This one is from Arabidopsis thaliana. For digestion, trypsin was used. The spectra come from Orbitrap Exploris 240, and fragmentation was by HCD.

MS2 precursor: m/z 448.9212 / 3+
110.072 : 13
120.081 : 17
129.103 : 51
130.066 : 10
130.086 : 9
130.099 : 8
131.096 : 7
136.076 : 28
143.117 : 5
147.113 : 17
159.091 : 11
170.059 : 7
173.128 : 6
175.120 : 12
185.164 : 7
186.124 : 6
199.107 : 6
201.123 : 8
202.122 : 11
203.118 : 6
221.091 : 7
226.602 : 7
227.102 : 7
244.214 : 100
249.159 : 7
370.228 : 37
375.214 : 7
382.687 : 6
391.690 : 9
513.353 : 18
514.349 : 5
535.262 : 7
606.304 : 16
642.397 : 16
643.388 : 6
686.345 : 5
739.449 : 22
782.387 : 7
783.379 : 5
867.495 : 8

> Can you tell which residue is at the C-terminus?
Lysine, symbol K.

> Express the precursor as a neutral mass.
From (m/z − 1.00728) × 3 we get 1343.742 Da.

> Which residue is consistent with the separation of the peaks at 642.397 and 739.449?
Peak-to-peak difference 97.052; matches proline (P), residue mass 97.053.

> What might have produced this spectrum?
KWYGAPELRPK - firm, 99%

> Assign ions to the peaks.
129.103: y1-H2O+ | 130.086: y1-NH3+ | 136.076: Imm-Y | 147.113: y1+ | 159.091: Imm-W | 370.228: y6++ | 513.353: y4+ | 535.262: b4+ | 606.304: b5+ | 642.397: y5+ | 739.449: y6+

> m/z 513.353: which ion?
Peak m/z 513.353 -> y4+: the last 4 residues (LRPK), charge 1+.

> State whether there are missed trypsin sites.
1, namely after K1.